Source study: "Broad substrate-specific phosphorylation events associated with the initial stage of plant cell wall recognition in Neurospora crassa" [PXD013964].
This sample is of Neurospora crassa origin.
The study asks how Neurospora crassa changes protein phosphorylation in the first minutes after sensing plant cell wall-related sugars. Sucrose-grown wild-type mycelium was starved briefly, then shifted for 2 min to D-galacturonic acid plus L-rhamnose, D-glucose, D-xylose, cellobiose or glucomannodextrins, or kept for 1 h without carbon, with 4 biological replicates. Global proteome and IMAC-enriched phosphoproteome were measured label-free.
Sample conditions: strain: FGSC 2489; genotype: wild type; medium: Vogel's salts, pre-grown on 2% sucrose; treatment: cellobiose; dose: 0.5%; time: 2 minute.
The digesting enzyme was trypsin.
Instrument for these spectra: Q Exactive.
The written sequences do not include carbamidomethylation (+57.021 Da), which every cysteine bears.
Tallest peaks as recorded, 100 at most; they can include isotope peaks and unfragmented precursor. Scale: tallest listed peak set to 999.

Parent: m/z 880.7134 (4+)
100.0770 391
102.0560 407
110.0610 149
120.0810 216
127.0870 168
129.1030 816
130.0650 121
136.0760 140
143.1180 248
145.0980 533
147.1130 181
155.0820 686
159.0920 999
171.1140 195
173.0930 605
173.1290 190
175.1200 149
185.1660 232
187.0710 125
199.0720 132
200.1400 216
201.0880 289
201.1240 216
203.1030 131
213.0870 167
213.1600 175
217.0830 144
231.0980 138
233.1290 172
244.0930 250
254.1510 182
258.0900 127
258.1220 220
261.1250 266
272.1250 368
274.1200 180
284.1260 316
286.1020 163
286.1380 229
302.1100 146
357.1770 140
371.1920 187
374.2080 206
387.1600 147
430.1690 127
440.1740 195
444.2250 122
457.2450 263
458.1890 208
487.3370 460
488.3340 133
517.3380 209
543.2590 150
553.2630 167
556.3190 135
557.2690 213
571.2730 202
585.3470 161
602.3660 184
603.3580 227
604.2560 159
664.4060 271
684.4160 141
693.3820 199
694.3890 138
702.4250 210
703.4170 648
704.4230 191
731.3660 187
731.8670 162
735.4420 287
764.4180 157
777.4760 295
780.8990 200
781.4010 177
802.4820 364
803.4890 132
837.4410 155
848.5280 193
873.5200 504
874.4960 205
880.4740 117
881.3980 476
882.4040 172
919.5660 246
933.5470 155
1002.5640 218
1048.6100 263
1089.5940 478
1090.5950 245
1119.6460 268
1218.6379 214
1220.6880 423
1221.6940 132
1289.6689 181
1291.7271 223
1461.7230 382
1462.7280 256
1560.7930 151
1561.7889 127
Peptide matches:
#1 ATESSIWAEAVKPYLTVIVGDAESEAVTDALRK: probable, 90%
Error: +2.9 ppm; Intensity explained: 49%; Bond coverage: 14 of 32; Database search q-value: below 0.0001; Species: Neurospora crassa
Annotated peaks:
- imm. E, 102.0560
- y1-H2O, 129.1030
- imm. Y, 136.0760
- a2, 145.0980
- y1, 147.1130
- b2-H2O, 155.0820
- imm. W, 159.0920
- b2, 173.0930
- y3-NH3(2+), 200.1400
- int GDA, 244.0930
- int AEA, 272.1250
- b3-H2O, 284.1260
- int AEAV, 371.1920
- int PYL, 374.2080
- b5-H2O, 458.1890
- y4, 487.3370
- b6-H2O, 571.2730
- y5, 602.3660
- y6, 703.4170
- y6 13C, 704.4230
- y14(2+), 731.3660
- y14(2+) 13C, 731.8670
- y15(2+), 780.8990
- y15(2+) 13C, 781.4010
- y7, 802.4820
- y7 13C, 803.4890
- y16(2+), 837.4410
- y8, 873.5200
- y9, 1002.5640
- y10, 1089.5940
- y10 13C, 1090.5950
- y11, 1218.6379
- y12, 1289.6689
- y14, 1461.7230
- y14 13C, 1462.7280
- y15, 1560.7930
- y15 13C, 1561.7889